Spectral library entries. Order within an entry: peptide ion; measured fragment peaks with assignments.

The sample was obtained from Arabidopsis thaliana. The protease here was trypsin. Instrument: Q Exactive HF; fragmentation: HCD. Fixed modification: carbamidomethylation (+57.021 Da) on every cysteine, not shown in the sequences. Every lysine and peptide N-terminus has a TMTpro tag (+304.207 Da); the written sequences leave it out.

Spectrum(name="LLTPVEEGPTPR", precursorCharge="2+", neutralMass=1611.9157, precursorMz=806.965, mz_array=[1485.804,1457.809,1456.806,1455.803,1454.800,1453.794,1452.795,1440.789,1439.783,1438.781,1437.781,1435.766,1413.780,1412.776,1411.774,1409.765,1408.762,1383.762,1328.712,1308.717,1195.632,1163.630,1151.603,1090.552,1086.636,1082.547,1050.547,1038.522,993.499,981.500,964.464,957.595,954.570,951.477,936.573,896.445,828.553,798.457,785.378,784.953,720.493,710.334,678.383,667.345,664.860,661.458,656.336,632.902,632.432,614.420,612.376,588.400,568.872,565.299,564.405,553.290,545.782,531.383,527.294,519.338,510.268,503.387,483.268,477.789,475.321,470.272,462.796,462.293,455.214,453.245,451.320,434.258,434.233,418.298,417.294,390.304,388.288,370.155,362.236,326.171,305.214,304.230,299.117,272.172,255.146,232.177,230.170,212.140,197.129,186.034,175.119,173.150,171.113,169.134,158.092,140.082,120.081,115.087,112.087,110.072], intensity_array=[5,96,66,44,32,31,20,15,10,8,6,5,16,12,8,6,5,10,5,6,31,4,6,30,8,18,11,10,10,45,5,8,6,9,5,6,8,5,5,10,5,5,10,10,14,7,35,15,45,7,6,5,7,14,13,13,4,40,100,5,9,5,9,16,8,8,8,7,6,5,39,8,24,79,5,36,7,9,7,13,44,5,7,18,43,11,49,9,5,11,14,7,6,7,6,6,6,5,8,5], assignment=["","","","","","","","","","","","","","","","","","","","","y(11)","","","","b(7)","y(10)","","","","y(9)","","b(6)","","","","","b(5)","p-NH3^2","y(7)","","","","","","","","y(6)","","b(3)","b(3)-H2O","","","","","","","","b(2)","y(5)","","y(5)-NH3","a(2)","","","","y(4)","","","internal PVEE","y(4)-NH3","","","","b(1)","","a(1)","","","","internal PVE","cleaved tag","","","y(2)","y(2)-NH3","","","","","","y(1)","","","","y(1)-NH3","","","","Imm-R-NH3",""])
Probability correct: 99%

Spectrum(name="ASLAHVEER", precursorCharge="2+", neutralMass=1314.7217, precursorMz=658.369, mz_array=[1188.622,1186.612,1185.614,1160.613,1159.611,1158.632,1157.605,1156.598,1155.598,1144.609,1143.590,1142.589,1141.604,1139.593,1138.592,1126.592,1100.595,1086.568,1084.568,1068.557,1012.591,1011.530,987.504,940.486,883.535,857.465,856.462,853.452,838.440,784.463,763.404,756.467,743.369,740.369,728.415,723.345,700.422,669.334,652.305,649.853,649.361,647.405,630.349,628.346,627.337,625.328,609.297,587.309,576.367,571.311,560.816,558.356,548.374,532.270,521.288,506.789,477.300,463.281,451.320,442.269,434.255,433.271,433.202,420.239,409.218,406.261,398.168,392.736,392.243,388.287,376.252,348.256,336.221,323.224,322.187,321.209,308.172,305.214,304.161,301.780,287.134,248.195,237.134,232.177,232.141,230.170,219.810,209.140,185.092,175.119,173.150,158.093,157.109,136.076,116.071,113.071,112.087,110.072,102.055,101.071], intensity_array=[6,6,3,100,65,43,33,32,26,6,14,11,11,4,4,3,3,12,4,5,6,5,3,11,6,5,3,5,3,15,3,4,4,6,3,3,5,10,9,8,3,35,9,7,3,3,3,4,10,5,3,3,5,3,3,4,3,7,22,6,3,3,4,3,4,5,3,21,3,9,15,6,3,5,3,8,4,21,39,5,4,3,4,8,12,31,11,4,2,64,4,10,3,8,4,3,9,49,3,2], assignment=["","","","","","","","","","","","","b(8)","","","","","","","","","","","y(8)","b(6)","","","y(7)","","b(5)","","a(5)","","y(6)","","y(6)-NH3","","y(5)","y(5)-NH3","p-NH3^2","p-H2O^2","b(4)","","","","","","","b(3)","b(8)^2","","b(3)-H2O","a(3)","y(4)","","b(7)^2","","b(2)","","b(6)^2","","","y(3)","","internal SLAH","","","b(5)^2","","","b(1)","a(1)","","","internal LAH","","internal AHV","cleaved tag","y(2)","","y(2)-NH3","","","","","","","","","y(1)","","y(1)-NH3","y(1)-H2O","","","","Imm-R-NH3","Imm-H","Imm-E",""])
Probability correct: 99%

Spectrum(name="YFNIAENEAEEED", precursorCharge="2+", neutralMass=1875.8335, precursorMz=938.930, mz_array=[1285.660,1242.588,1156.613,1042.553,913.508,842.472,839.450,814.485,729.390,728.389,701.397,643.324,615.345,533.333,468.278,467.273,457.760,457.260,444.172,426.158,421.738,409.135,405.206,399.229,374.120,365.198,356.109,350.904,338.099,330.131,315.129,301.787,298.105,259.093,245.077,244.093,241.082,231.097,227.066,226.082,216.098,213.087,201.087,195.076,175.119,173.092,102.056,100.899], intensity_array=[7,6,10,32,45,60,6,21,100,7,8,33,19,5,41,7,13,6,8,5,17,9,5,6,6,9,10,5,7,9,12,16,6,22,37,28,41,7,6,15,6,9,31,10,8,11,24,5], assignment=["","","","b(6)","b(5)","b(4)","","","b(3)","","a(3)","","b(2)","","b(1)","","","","internal AENE","","","","","","y(3)-H2O","","","","","internal EAE","internal AEN","","","internal EE","y(2)-H2O","internal EN","internal EE-H2O","internal EE-CO","","internal EN-H2O","internal EN-CO","","internal AE","","","internal AE-CO","Imm-E",""])
Probability correct: 90%

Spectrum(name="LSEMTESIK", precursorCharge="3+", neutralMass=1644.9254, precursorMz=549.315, mz_array=[1082.561,1064.548,995.503,881.532,866.461,848.450,846.466,836.495,835.494,834.491,822.448,780.478,765.413,764.414,762.469,737.419,722.409,721.405,710.427,709.425,695.416,693.412,670.365,651.437,647.369,645.358,634.373,633.374,616.363,606.379,593.369,592.364,575.355,564.404,544.169,532.288,523.761,522.358,505.331,489.248,487.320,477.263,475.254,461.305,451.320,450.318,434.294,434.257,433.734,424.728,418.299,417.296,410.731,404.283,390.304,388.288,326.117,308.684,305.214,305.161,301.781,300.119,282.109,266.150,248.195,246.128,243.080,233.096,232.177,231.098,230.171,217.082,215.085,213.087,211.144,203.103,201.123,200.140,199.072,189.087,187.072,185.093,183.150,181.061,175.119,173.150,173.129,171.077,170.045,167.082,159.077,158.093,155.118,136.076,120.081,112.827,110.072,104.053,102.056,101.072], intensity_array=[1,6,2,2,7,12,2,4,3,1,2,4,26,2,2,5,9,7,2,2,1,1,4,19,2,1,65,4,6,9,1,1,1,17,2,2,1,5,18,2,7,1,2,2,100,6,1,1,3,3,30,1,2,1,8,6,2,2,16,2,1,7,1,1,1,2,1,2,4,5,18,3,6,3,2,5,2,2,7,2,2,2,3,3,6,1,10,1,2,2,2,2,1,9,7,2,3,23,21,2], assignment=["","","b(6)","y(5)","b(5)","b(5)-H2O","","","","","","y(4)","b(4)","","y(4)-H2O","a(4)","","","","","","","","y(3)","","","b(3)","","b(3)-H2O","a(3)","","","","y(2)","","","","","b(2)","","b(2)-H2O","","","","y(1)","","y(1)-NH3","","","","b(1)","","","","a(1)","","","","cleaved tag","","","","","","","","","internal MT","","internal TE","","internal SE","internal MT-H2O","internal TE-H2O","","internal TE-CO","internal SI","","internal SE-H2O","internal SE-CO","","","","","","","internal SI-CO","","","","","","","","","","","Imm-M","Imm-E",""])
Probability correct: 85%
Alternative assignments: ISEMTESIK (confidence 10%)